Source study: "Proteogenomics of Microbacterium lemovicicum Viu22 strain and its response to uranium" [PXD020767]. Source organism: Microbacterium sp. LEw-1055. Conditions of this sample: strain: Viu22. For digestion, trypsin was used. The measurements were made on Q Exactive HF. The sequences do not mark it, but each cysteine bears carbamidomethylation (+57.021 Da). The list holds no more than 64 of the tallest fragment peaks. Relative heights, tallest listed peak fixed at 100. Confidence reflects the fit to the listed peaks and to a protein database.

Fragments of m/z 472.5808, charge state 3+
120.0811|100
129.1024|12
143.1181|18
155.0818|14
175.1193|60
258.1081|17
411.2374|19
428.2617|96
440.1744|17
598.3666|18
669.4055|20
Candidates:
1. EAADAAFAAAVPGVR, very likely
Elemental formula: C62H98N18O20
Calculated mass: 1414.7205 Da
Precursor error: +0.1 ppm
Intensity explained: 93%
Bond coverage: 4 of 14
Neutral mass: 1414.721 Da
Fragment assignments: immonium F (120.0811); internal PG (155.0818); y1 (175.1193); internal AAD (258.1081); y4-NH3 (411.2374); y4 (428.2617); b5-H2O (440.1744); y6 (598.3666); y7 (669.4055)